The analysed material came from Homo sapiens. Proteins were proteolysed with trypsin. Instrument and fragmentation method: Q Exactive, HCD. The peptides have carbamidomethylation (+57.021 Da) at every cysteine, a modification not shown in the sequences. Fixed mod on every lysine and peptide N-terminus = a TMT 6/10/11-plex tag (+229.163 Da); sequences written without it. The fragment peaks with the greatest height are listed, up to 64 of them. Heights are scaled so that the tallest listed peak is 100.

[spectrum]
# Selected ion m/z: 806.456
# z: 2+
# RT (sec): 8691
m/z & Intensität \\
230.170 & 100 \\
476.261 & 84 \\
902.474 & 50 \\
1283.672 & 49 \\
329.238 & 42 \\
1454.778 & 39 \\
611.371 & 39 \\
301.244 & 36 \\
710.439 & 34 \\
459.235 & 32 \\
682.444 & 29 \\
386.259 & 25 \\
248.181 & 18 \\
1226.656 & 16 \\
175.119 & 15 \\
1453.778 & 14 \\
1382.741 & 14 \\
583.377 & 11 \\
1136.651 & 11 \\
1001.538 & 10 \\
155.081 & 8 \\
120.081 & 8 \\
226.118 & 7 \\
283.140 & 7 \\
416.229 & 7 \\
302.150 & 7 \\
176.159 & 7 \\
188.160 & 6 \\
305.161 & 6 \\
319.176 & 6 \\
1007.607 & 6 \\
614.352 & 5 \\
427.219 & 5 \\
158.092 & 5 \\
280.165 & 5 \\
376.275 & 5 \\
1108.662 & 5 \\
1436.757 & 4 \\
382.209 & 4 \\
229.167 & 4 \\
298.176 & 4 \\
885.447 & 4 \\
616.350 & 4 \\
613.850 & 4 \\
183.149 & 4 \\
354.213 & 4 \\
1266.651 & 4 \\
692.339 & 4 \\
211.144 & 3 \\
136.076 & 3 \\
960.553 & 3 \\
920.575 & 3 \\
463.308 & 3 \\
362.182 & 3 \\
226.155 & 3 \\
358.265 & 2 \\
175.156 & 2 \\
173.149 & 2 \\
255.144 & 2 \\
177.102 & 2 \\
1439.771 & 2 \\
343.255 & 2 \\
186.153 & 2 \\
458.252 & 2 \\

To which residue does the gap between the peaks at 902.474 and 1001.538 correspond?
A gap of 99.064 fits valine (V), residue mass 99.068.

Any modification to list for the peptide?
No.

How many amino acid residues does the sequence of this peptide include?
13 residues in total.

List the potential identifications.
VGPQVPLSEPGFR
Confidence: 99%

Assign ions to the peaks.
120.081: imm(F), 155.081: GP internal, 158.092: y1-NH3, 175.119: y1, 183.149: PL-CO internal, 211.144: PL internal, 226.118: PQ internal, 230.170: intact tag, 280.165: PLS-H2O internal, 283.140: GPQ internal, 298.176: PLS internal, 301.244: a1, 302.150: PGF internal, 305.161: y2-NH3, 329.238: b1, 358.265: a2, 362.182: y3-NH3, 382.209: GPQV internal, 386.259: b2, 427.219: PLSE internal, 458.252: y4-H2O, 459.235: y4-NH3, 476.261: y4, 583.377: a4, 611.371: b4, 682.444: a5, 692.339: y6, 710.439: b5, 885.447: y8-NH3, 902.474: y8, 920.575: b7, 1001.538: y9, 1007.607: b8, 1108.662: a9, 1136.651: b9, 1226.656: y11, 1266.651: y12-NH3, 1283.672: y12

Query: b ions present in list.
b1, b2, b4, b5, b7, b8 and b9.

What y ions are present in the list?
y1, y4, y6, y8, y9, y11 and y12.